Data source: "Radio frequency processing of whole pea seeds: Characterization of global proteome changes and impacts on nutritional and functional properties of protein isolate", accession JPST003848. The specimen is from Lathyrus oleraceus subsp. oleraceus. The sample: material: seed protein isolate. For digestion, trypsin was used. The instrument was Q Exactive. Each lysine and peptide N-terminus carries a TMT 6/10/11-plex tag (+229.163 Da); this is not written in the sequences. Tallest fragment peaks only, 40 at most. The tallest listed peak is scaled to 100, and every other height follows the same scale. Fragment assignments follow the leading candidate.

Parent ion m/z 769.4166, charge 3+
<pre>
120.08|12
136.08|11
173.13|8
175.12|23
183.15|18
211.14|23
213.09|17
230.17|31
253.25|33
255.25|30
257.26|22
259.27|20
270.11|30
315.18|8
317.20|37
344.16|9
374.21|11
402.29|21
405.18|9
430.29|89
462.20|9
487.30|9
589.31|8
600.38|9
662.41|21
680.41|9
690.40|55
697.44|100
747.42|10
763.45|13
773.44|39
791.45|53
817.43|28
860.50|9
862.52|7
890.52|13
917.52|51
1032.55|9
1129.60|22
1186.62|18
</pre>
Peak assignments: 175.12 -> y1+ | 374.21 -> y3+ | 487.30 -> y4+ | 600.38 -> y5+ | 697.44 -> y6+ | 860.50 -> y7+ | 917.52 -> y8+ | 1032.55 -> y9+ | 1129.60 -> y10+ | 1186.62 -> y11+ | 317.20 -> b1+ | 430.29 -> b2+ | 690.40 -> b4+ | 791.45 -> b5+ | 890.52 -> b6+ | 680.41 -> y6-NH3+ | 773.44 -> b5-H2O+ | 402.29 -> a2+ | 662.41 -> a4+ | 763.45 -> a5+ | 862.52 -> a6+ | 183.15 -> internal LP-CO | 211.14 -> internal LP | 213.09 -> internal PD | 270.11 -> internal GPD | 136.08 -> Imm-Y | 230.17 -> intact tag
Peptide matches:
1. SLPYTVTEGPDGYPLIQAR - very high
Modifications: only the fixed ones
Calculated mass: 2305.2157 Da
Mass error: +5.3 ppm
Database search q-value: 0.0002
Neutral mass: 2305.228 Da